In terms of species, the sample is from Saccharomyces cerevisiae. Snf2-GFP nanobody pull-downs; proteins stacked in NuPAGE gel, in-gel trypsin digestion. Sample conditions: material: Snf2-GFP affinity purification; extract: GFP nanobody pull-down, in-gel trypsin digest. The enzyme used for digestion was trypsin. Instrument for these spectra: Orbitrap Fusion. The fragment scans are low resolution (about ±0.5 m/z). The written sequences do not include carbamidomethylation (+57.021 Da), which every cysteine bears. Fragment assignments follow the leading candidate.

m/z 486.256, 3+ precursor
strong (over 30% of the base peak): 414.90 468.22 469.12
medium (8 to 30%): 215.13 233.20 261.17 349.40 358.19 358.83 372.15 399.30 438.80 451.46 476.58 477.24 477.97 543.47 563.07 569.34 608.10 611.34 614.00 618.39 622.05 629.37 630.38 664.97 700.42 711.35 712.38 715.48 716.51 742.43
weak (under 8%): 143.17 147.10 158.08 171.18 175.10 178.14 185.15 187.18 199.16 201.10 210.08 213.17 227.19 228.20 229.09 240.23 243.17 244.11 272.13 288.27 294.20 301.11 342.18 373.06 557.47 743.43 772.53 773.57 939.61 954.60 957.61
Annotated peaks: 147.10 (y_1), 618.39 (y_5), 715.48 (y_6), 414.90 (y_7^2), 957.61 (y_8), 543.47 (y_9^2), 608.10 (y_10^2), 438.80 (y_11^3), 243.17 (b_2), 372.15 (b_3), 629.37 (b_5), 742.43 (b_6), 954.60 (b_8), 477.97 (b_8^2), 349.40 (y_6-18^2), 939.61 (y_8-18), 611.34 (b_5-18), 215.13 (a_2), 358.19 (y_6^2 or y_3-17), 630.38 (b_5 isotope), 716.51 (y_6 isotope), 743.43 (b_6 isotope)
What it could be:
- [+27.9949]-DVEKELPDKVEK (85%)
Modified residues: formylation on the N-terminus
Calculated monoisotopic mass: 1455.7457 Da
Explained intensity: 37%
Bond coverage: 9 of 11
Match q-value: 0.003
Source protein: Transcription regulatory protein SNF2 (SNF2, P22082)
Precursor neutral mass: 1455.746 Da